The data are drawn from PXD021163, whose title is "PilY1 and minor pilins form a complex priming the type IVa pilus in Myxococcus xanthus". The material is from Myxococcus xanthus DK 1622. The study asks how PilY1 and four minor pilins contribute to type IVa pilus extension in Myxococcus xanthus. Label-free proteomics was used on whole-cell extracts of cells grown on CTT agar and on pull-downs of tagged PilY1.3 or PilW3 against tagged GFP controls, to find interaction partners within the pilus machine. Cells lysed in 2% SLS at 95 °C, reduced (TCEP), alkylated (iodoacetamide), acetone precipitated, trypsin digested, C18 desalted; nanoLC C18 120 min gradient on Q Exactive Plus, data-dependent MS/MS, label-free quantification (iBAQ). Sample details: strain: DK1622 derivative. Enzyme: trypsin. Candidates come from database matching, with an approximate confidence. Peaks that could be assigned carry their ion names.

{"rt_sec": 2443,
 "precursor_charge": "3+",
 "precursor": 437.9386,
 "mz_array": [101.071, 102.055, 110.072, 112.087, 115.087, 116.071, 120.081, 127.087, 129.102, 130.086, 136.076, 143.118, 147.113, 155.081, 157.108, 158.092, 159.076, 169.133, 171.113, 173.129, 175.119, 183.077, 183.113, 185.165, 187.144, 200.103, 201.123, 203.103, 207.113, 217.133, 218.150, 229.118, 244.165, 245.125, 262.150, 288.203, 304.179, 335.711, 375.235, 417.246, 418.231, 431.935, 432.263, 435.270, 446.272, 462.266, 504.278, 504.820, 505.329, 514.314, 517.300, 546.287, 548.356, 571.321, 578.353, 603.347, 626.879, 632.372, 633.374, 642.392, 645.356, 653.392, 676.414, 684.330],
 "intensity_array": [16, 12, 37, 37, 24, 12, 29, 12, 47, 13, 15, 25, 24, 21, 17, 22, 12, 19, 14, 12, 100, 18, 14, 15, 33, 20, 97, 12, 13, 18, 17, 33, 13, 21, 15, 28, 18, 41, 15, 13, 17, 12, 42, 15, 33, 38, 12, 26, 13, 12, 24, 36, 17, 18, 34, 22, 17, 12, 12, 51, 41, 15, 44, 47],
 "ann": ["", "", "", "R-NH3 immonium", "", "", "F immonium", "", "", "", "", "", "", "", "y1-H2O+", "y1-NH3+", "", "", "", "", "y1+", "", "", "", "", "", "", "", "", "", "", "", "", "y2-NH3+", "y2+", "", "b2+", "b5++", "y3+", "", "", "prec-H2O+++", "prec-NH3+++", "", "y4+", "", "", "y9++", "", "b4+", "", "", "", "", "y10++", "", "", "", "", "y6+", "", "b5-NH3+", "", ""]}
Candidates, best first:
1) RFPLRPVALSR	99%
Monoisotopic mass: 1310.7935 Da; Share of listed intensity explained: 34%; Cleavages seen: 8 of 10; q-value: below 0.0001; From protein: Lipoprotein (MXAN_0659, Q1DEJ6); Residues: 199-209